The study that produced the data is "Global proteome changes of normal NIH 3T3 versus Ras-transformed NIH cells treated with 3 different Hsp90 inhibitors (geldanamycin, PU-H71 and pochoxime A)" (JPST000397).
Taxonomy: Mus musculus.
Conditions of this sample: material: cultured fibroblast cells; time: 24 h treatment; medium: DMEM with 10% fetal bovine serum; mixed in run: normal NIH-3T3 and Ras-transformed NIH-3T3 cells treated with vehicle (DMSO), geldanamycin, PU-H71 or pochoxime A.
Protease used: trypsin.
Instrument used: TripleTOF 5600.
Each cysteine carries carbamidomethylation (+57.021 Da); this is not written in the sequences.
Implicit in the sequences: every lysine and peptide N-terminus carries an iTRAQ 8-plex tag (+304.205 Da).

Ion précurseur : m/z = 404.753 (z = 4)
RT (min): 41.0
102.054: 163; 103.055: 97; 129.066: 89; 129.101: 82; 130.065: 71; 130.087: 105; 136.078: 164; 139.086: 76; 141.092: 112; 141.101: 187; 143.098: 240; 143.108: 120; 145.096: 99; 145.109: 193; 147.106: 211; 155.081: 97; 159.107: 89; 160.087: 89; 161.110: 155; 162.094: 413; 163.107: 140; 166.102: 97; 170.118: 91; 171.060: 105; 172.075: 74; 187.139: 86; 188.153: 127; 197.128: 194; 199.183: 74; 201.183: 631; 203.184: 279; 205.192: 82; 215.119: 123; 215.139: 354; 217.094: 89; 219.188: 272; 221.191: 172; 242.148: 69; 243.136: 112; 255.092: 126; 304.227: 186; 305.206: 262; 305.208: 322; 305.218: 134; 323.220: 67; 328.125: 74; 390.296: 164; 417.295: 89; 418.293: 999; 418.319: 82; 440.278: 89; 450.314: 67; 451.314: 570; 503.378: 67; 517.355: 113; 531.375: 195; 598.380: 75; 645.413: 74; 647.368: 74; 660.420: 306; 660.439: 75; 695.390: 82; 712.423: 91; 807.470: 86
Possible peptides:
1) VIQIYFPK [0.40]
Matched peaks: y1 = 451.31; b2 = 517.36; b3 = 645.41; imm(Y) = 136.08